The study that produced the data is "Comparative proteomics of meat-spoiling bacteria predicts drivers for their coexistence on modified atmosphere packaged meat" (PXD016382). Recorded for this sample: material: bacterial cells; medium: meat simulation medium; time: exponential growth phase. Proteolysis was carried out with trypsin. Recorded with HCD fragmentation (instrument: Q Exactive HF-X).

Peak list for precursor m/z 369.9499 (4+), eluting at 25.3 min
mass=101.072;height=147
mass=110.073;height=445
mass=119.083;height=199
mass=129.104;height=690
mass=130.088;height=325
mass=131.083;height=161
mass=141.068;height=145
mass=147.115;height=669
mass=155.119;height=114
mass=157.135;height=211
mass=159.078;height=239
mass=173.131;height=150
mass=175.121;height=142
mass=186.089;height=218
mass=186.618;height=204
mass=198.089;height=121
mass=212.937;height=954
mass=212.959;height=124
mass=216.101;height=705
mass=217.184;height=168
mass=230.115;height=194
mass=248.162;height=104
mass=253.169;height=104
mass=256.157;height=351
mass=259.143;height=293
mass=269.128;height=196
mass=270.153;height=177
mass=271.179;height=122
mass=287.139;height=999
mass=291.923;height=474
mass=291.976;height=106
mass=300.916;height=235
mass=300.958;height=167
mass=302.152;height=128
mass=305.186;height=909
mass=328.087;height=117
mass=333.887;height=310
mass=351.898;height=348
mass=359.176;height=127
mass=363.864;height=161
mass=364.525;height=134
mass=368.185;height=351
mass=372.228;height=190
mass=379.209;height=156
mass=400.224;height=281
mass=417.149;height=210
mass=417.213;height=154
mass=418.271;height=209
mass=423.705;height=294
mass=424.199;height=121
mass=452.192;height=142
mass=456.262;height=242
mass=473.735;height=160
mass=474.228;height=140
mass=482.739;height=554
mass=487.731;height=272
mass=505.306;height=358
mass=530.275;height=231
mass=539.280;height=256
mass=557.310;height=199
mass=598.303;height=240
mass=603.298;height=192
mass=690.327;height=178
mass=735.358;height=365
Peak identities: y1 +K 147.12; y5 598.30; y6 +H 735.36; y6²⁺ 368.19; y8²⁺ +TQ 482.74; y9²⁺ +L 539.28; b2 +TG 159.08; b3 +G 216.10; b4 +A 287.14; b5 +I 400.22; y1-H2O 129.10; y1-NH3 130.09; y6-H2O²⁺ 359.18; y7-NH3²⁺ 423.71; y8-H2O²⁺ 473.74; y8-NH3²⁺ 474.23; y9-H2O²⁺ 530.28; b2-H2O 141.07; b3-H2O 198.09; b4-H2O 269.13; a2 131.08; a4 259.14; a5 372.23; int. GGA 186.09; int. HAEN 452.19; imm Q 101.07; imm H 110.07
Best match: TGGAILTQHAENHK (0.99)
Mass error: +15.1 ppm; Bond coverage: 8 of 13; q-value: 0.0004; Protein match: Phosphoglucosamine mutase (glmM, A0AB35FY49)